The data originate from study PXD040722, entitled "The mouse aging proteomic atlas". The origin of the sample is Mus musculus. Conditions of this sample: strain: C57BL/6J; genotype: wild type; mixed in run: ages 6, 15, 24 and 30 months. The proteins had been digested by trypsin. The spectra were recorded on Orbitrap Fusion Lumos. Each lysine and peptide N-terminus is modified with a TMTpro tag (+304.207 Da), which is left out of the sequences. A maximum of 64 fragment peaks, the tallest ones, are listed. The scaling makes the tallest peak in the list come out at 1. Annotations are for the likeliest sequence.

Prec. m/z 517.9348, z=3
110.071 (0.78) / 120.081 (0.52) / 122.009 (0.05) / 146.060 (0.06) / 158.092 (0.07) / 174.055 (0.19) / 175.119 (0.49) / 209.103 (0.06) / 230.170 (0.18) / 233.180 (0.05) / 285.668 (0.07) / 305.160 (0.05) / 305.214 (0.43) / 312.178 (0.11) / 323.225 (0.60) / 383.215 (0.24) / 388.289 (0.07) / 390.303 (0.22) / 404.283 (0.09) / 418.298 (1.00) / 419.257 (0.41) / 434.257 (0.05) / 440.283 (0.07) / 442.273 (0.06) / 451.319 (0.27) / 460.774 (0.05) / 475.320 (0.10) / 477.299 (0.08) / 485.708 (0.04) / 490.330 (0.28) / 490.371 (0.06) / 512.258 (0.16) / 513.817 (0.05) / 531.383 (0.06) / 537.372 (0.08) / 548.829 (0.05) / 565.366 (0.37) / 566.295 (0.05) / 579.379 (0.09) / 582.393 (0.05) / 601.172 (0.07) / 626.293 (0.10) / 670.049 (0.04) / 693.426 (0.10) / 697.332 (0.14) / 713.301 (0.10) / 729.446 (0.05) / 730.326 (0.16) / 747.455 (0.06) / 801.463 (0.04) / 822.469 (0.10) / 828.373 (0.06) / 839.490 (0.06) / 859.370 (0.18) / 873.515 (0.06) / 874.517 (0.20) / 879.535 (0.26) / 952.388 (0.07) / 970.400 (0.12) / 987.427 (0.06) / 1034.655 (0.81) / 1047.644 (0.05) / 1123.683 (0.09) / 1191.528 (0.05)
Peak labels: y1+ 175.119, y2+ 312.178, y3+ 383.215, y4+ 512.258, y5+ 730.326, y6+ 859.370, y7+ 987.427, b1+ 418.298, b2+ 565.366, b3+ 693.426, b4+ 822.469, y1-NH3+ 158.092, y5-NH3+ 713.301, y7-NH3+ 970.400, y7-NH3++ 485.708, a1+ 390.303, a2+ 537.372, internal-AH 209.103, imm(H) 110.071, imm(F) 120.081, tag ion 305.214
Suggested sequence: LFQEW[Dioxidation]EAHR
Certainty: 90%
Also possible: n/a
Elemental formula: C64[13C]7H103N17[15N]2O20
Monoisotopic mass: 1550.7802 Da
Mass error: +1.5 ppm
Matched intensity: 50%
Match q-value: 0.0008
Protein match: Ribosome quality control complex subunit TCF25 (Tcf25, Q8R3L2)
Position in protein: 402-410
Observed mass: 1550.783 Da